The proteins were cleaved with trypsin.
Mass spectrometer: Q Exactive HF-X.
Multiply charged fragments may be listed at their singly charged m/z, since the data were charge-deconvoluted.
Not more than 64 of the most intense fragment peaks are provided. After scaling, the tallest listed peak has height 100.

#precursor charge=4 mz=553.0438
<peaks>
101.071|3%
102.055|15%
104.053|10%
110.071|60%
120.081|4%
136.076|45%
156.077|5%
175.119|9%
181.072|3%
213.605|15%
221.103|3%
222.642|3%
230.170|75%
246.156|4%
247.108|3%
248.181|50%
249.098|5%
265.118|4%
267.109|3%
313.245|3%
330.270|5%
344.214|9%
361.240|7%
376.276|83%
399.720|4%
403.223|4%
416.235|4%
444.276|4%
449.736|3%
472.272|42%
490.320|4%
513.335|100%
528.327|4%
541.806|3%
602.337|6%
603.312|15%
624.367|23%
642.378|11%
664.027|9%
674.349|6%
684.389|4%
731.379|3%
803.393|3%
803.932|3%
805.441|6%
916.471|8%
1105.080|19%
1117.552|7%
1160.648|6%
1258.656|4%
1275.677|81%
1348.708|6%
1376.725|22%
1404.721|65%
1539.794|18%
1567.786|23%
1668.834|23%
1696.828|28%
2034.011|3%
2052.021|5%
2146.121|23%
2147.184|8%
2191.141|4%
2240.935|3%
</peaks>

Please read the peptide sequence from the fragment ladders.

For the precursor at m/z 553.0438 in charge state 4+, the neutral mass is 2208.146 Da.

Reading the y ions from the C-terminus, with water plus a proton (19.018) as the start:
y1 376.276: +357.258 = K(+229.16)
y2 513.335: +137.059 = H
y3 642.378: +129.043 = E
y4 805.441: +163.063 = Y
Remaining mass between the last y ion and MH+: 1403.71 = residues not identified by this step

Beginning at a proton (1.007), read the b ions from the N-terminus:
b1 344.214: +343.207 = N with the terminal +229.16
b2 472.272: +128.058 = Q
b3 603.312: +131.040 = M
b4 674.349: +71.037 = A
b5 803.393: +129.044 = E
b6 1160.648: +357.255 = K(+229.16)
b7 1275.677: +115.029 = D
b8 1404.721: +129.044 = E
b9 1567.786: +163.065 = Y
b10 1696.828: +129.042 = E
MH+ less water exceeds the last b ion by 494.31, corresponding to possibly H + K(+229.16)

Calculated mass 2208.145 Da; matched peptide (tmt)-NQMAEK(tmt)DEYEHK(tmt).

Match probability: 0.99
Fragment ions:
- immonium Q, 101.071
- immonium E, 102.055
- immonium M, 104.053
- immonium H, 110.071
- immonium Y, 136.076
- tag ion, 230.170
- int EH-H2O, 249.098
- int EH, 267.109
- b1, 344.214
- y1, 376.276
- y4++, 403.223
- a2, 444.276
- b2, 472.272
- y2, 513.335
- int EK(tmt)D, 602.337
- b3, 603.312
- y3-H2O, 624.367
- y3, 642.378
- b4, 674.349
- int EK(tmt)DE, 731.379
- b5, 803.393
- y9++, 803.932
- y4, 805.441
- y5-H2O, 916.471
- precursor++, 1105.080
- b6, 1160.648
- b7-NH3, 1258.656
- b7, 1275.677
- a8, 1376.725
- b8, 1404.721
- a9, 1539.794
- b9, 1567.786
- a10, 1668.834
- b10, 1696.828